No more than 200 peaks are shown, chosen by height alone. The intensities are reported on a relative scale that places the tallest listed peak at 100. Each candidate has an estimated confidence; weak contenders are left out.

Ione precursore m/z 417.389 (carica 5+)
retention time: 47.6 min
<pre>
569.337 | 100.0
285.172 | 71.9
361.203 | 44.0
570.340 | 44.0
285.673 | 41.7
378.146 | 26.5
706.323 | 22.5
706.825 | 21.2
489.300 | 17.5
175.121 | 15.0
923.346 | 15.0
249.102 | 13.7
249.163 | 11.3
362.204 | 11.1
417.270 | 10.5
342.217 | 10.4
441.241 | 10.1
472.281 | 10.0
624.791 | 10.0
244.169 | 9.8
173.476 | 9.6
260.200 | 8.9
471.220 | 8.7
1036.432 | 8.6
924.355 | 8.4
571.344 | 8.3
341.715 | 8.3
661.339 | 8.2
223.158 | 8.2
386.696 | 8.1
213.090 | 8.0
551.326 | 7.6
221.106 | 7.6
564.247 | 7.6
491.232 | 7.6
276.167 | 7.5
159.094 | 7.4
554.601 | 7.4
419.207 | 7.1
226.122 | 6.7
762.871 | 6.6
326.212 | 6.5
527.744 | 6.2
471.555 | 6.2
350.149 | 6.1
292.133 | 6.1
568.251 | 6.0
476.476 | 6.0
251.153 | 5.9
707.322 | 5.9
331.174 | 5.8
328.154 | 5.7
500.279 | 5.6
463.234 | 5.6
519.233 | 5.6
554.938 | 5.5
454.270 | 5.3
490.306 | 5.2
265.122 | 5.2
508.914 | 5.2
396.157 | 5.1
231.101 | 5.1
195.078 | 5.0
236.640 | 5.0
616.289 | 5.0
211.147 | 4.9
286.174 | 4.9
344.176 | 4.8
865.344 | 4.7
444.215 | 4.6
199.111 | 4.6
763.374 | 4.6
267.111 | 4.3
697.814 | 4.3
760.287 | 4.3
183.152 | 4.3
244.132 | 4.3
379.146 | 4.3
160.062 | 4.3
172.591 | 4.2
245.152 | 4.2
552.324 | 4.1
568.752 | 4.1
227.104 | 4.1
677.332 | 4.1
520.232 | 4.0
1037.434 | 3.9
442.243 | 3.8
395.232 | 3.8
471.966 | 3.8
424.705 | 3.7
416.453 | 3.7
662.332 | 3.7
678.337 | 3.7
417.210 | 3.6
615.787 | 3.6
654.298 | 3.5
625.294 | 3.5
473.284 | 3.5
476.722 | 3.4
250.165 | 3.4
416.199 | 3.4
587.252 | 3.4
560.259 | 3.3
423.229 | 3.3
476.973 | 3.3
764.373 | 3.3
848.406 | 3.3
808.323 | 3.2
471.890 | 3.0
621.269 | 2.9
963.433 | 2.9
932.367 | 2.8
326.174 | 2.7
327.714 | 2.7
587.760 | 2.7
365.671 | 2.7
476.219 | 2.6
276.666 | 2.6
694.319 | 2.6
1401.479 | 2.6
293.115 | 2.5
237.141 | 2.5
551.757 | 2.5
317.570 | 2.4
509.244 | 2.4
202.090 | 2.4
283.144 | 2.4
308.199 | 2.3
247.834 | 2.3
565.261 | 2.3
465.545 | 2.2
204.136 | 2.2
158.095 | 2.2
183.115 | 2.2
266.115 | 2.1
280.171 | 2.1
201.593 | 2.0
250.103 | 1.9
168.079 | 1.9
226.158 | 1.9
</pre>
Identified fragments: -
Peptide: unidentified

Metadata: The specimen is from Rattus norvegicus. Digestion protease: trypsin. The mass spectrometer was Orbitrap Fusion.